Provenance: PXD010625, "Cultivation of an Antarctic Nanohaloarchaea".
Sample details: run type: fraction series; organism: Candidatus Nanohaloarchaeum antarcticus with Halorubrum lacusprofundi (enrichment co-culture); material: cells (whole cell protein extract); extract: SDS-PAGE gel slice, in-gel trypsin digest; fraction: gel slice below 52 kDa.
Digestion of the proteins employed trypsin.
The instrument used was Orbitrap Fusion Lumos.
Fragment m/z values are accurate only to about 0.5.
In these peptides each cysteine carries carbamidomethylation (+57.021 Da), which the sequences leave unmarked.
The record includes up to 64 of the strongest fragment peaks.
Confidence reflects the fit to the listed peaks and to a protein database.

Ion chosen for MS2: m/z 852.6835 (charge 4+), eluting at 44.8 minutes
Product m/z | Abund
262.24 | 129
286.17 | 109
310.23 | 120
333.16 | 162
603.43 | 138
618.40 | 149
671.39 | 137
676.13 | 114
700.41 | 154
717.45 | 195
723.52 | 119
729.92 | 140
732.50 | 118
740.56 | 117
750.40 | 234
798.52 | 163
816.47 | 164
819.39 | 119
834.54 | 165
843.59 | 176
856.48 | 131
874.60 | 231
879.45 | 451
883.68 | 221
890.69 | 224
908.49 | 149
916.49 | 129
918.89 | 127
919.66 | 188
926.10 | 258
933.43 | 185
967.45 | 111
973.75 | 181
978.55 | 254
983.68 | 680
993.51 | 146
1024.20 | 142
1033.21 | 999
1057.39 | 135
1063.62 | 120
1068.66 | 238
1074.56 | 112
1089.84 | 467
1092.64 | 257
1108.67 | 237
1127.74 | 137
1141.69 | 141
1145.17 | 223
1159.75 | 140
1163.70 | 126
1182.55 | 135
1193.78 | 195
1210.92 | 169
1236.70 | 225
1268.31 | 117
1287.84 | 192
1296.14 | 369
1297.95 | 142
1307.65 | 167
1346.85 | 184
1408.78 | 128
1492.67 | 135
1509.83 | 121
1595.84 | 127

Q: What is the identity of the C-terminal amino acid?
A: The residue is lysine (K).

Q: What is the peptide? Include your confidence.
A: FNAVDAVVGNDQLVDAAIDMLKEANAGKLDYK (near certain, 99%)

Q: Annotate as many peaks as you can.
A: 262.24 -> b2+ | 310.23 -> y2+ | 333.16 -> b3+ | 618.40 -> b6+ | 700.41 -> b7-NH3+ | 717.45 -> b7+ | 723.52 -> y6+ | 798.52 -> b8-H2O+ or y14++ | 816.47 -> b8+ | 856.48 -> b9-NH3+ | 890.69 -> y16++ | 908.49 -> y8+ | 926.10 -> y17++ | 983.68 -> y18++ | 1033.21 -> y19++ | 1074.56 -> a11+ | 1089.84 -> y20++ | 1108.67 -> y10+ | 1141.69 -> b22-H2O++ | 1236.70 -> y11+ | 1268.31 -> y23++ | 1307.65 -> b25++ | 1492.67 -> b29++ | 1595.84 -> y14+

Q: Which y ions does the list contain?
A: y2, y6, y8, y10, y11, y14, y16, y17, y18, y19, y20 and y23.

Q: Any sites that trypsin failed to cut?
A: Yes, 2; the enzyme did not cut after K22 and K28.